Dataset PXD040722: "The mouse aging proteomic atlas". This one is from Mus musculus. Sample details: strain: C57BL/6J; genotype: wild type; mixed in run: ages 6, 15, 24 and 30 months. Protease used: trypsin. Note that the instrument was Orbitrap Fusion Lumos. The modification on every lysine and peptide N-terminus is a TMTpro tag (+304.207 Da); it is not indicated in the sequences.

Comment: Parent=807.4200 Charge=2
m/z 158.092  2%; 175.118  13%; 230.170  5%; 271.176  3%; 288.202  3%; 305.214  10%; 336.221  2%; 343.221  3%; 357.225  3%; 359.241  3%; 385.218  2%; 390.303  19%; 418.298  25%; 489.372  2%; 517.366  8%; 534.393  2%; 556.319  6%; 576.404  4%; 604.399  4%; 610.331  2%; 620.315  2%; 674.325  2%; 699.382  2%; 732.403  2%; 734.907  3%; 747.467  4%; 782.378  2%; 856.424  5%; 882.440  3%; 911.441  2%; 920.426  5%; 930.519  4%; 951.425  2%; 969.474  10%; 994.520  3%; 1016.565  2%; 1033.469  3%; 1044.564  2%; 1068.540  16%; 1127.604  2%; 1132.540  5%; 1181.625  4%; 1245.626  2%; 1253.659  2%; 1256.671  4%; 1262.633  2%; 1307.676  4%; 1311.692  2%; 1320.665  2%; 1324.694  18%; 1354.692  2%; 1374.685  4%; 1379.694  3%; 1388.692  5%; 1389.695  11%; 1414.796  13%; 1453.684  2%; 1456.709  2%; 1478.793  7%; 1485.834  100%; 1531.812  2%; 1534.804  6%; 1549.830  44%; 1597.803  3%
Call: IVSM(+15.99)NENM(+15.99)ALR
Est. probability: 99%
Mods: oxidation on M4 and oxidation on M8
Chemical formula: C60[13C]7H117N17[15N]2O22S2
Monoisotopic mass: 1612.8238 Da
Mass error: +1.0 ppm
Bond coverage: 7 of 10
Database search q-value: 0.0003
Source protein: Phosphatidate cytidylyltransferase, mitochondrial (Tamm41, Q3TUH1)
Residues: 140-150
Species: Mus musculus
Assignments: y1-NH3 = 158.092, y1 = 175.118, y2-NH3 = 271.176, y2 = 288.202, whole tag = 305.214, y3 = 359.241, a1 = 390.303, b1 = 418.298, a2 = 489.372, b2 = 517.366, y5-CH4SO = 556.319, a3 = 576.404, b3 = 604.399, y5 = 620.315, b6-CH4SO = 930.519, b6 = 994.520, y9-CH4SO = 1033.469, b7-CH4SO = 1044.564, y10-CH4SO = 1132.540, b9-CH4SO = 1262.633